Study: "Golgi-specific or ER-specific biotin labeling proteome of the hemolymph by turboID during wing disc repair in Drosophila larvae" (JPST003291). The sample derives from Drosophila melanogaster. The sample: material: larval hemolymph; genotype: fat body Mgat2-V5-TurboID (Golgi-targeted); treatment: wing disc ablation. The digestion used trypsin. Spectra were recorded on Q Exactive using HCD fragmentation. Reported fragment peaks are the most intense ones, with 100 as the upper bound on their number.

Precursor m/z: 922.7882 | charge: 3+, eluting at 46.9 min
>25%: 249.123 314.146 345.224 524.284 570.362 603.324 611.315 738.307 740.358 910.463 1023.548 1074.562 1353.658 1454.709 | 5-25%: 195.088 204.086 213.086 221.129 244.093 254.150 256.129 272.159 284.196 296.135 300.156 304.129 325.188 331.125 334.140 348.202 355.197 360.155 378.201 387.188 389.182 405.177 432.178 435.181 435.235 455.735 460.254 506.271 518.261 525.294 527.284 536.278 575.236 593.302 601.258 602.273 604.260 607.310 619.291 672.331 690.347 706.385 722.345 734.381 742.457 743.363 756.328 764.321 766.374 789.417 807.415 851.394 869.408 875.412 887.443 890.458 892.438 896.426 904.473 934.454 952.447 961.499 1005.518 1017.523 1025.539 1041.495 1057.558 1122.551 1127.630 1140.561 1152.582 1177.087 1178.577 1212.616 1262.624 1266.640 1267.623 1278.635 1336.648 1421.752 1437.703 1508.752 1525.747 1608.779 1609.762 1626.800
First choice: GEFTGTYITAVTATSNEIK[+42.0106]ESPLHGT - secure, 99%
Mods: acetylation on K19
Calculated mass: 2765.3396 Da
Residues whose order the peaks leave open: G1-F3, T4-Y7, T9-A10, P22-L23, H24-T26
Peak identities: 195.088 internal HG | 221.129 internal FT-CO | 244.093 internal NE | 249.123 internal FT | 254.150 internal TAV-H2O | 272.159 internal TAV | 284.196 internal IK[+42.0106] | 296.135 y3-H2O | 300.156 internal K[+42.0106]E | 314.146 y3 | 331.125 internal SNE | 334.140 b3 | 348.202 internal PLH | 378.201 internal TYI | 387.188 internal K[+42.0106]ES | 435.235 internal SPLH | 455.735 y8^2 | 506.271 y5-H2O | 524.284 y5 | 527.284 internal NEIK[+42.0106] | 593.302 y6-H2O | 611.315 y6 | 722.345 y7-H2O | 738.307 b7-H2O | 740.358 y7 | 756.328 b7 | 851.394 b8-H2O | 869.408 b8 | 910.463 y8 | 952.447 b9-H2O | 1023.548 y9 | 1041.495 b10 | 1122.551 b11-H2O | 1140.561 b11 | 1152.582 y10 | 1266.640 y11 | 1336.648 y12-NH3 | 1353.658 y12 | 1454.709 y13 | 1525.747 y14 | 1608.779 y15-H2O | 1609.762 y15-NH3 | 1626.800 y15